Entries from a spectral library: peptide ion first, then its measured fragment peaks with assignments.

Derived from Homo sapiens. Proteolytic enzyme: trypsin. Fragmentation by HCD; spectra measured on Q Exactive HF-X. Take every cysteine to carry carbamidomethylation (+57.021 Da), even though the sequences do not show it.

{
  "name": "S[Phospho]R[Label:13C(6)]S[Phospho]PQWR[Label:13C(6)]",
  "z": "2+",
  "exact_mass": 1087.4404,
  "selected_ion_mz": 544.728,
  "mass_to_charge": [211.397, 215.123, 232.151, 250.161, 264.175, 301.172, 330.126, 350.192, 367.218, 371.155, 399.149, 412.242, 417.230, 426.236, 429.234, 429.725, 437.746, 438.237, 446.288, 446.751, 455.255, 455.756, 461.230, 466.221, 478.222, 486.732, 495.235, 495.739, 504.744, 526.285, 575.307, 592.331, 596.266, 624.261, 661.355, 684.363, 712.364, 730.373, 741.328, 759.326, 782.346, 810.337],
  "I": [12, 17, 38, 13, 11, 101, 12, 25, 52, 12, 124, 37, 15, 65, 17, 23, 50, 69, 137, 863, 32, 440, 19, 34, 12, 62, 75, 999, 23, 19, 18, 280, 11, 37, 66, 15, 12, 14, 13, 12, 21, 25],
  "ann": ["", "", "b2-H3PO4", "", "", "", "b2", "y2-NH3", "y2", "y5-H2O(2+)", "b3-H3PO4", "y6-H3PO4(2+)", "", "", "", "", "", "", "", "", "", "", "y6(2+)", "", "", "", "", "parent-H3PO4(2+)", "", "", "y4-NH3", "y4", "", "b5-H3PO4", "y5-H3PO4", "", "", "", "y5-H2O", "y5", "", "b6-H3PO4"]
}
How sure: near certain, 99%

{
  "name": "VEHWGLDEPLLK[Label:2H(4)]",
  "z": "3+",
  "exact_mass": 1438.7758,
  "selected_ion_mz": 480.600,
  "mass_to_charge": [201.124, 211.145, 217.082, 221.006, 221.104, 224.117, 229.120, 237.684, 239.115, 244.109, 245.077, 246.213, 249.098, 250.083, 252.111, 260.244, 263.217, 264.222, 264.251, 267.109, 280.166, 291.145, 294.182, 295.105, 296.152, 300.330, 300.370, 322.181, 324.150, 324.229, 325.149, 339.176, 342.131, 347.687, 366.178, 377.306, 381.169, 409.161, 419.201, 434.241, 435.178, 437.209, 450.247, 453.185, 455.211, 461.805, 472.221, 473.351, 474.360, 492.201, 510.209, 524.265, 538.208, 552.255, 563.334, 568.302, 573.269, 581.285, 582.279, 585.393, 591.264, 595.300, 603.405, 606.340, 609.279, 611.297, 623.297, 661.860, 662.393, 694.373, 700.420, 717.429, 718.429, 720.311, 720.447, 722.369, 738.320, 775.490, 831.516, 837.391, 849.354, 862.515, 867.366, 888.534, 938.430, 948.452, 966.432, 1074.615, 1339.857, 1397.639],
  "I": [100, 476, 152, 133, 116, 27, 53, 261, 38, 65, 130, 80, 348, 42, 45, 23, 51, 431, 39, 376, 34, 26, 53, 50, 71, 59, 46, 44, 130, 191, 55, 67, 110, 318, 444, 184, 80, 53, 77, 64, 25, 36, 25, 125, 110, 29, 85, 126, 999, 73, 124, 94, 98, 122, 70, 41, 27, 75, 28, 234, 46, 70, 181, 62, 742, 30, 85, 32, 36, 43, 37, 43, 409, 90, 41, 135, 145, 66, 62, 300, 42, 54, 76, 136, 32, 33, 139, 162, 26, 35],
  "ann": ["a2", "int PL", "int DE-CO", "", "", "", "b2", "y4(2+)", "int EH-CO", "int WG", "int DE", "y2-H2O", "int EH-H2O", "", "", "", "", "y2", "", "int EH", "", "", "", "", "", "", "", "", "", "int PLL", "", "", "int DEP", "", "b3", "y3", "int HWG", "", "b7(2+)", "", "", "", "", "", "int LDEP", "", "int WGLD", "", "y4", "", "int EHWG", "a4", "", "b4", "", "", "", "a5", "", "y5-H2O", "b5-H2O", "", "y5", "y10(2+)", "b5", "", "", "y11-H2O(2+)", "", "a6", "y6-H2O", "", "y6", "", "", "b6", "", "", "y7", "b7", "", "", "", "y8", "", "", "b8", "y9", "", ""]
}
How sure: near certain, 99%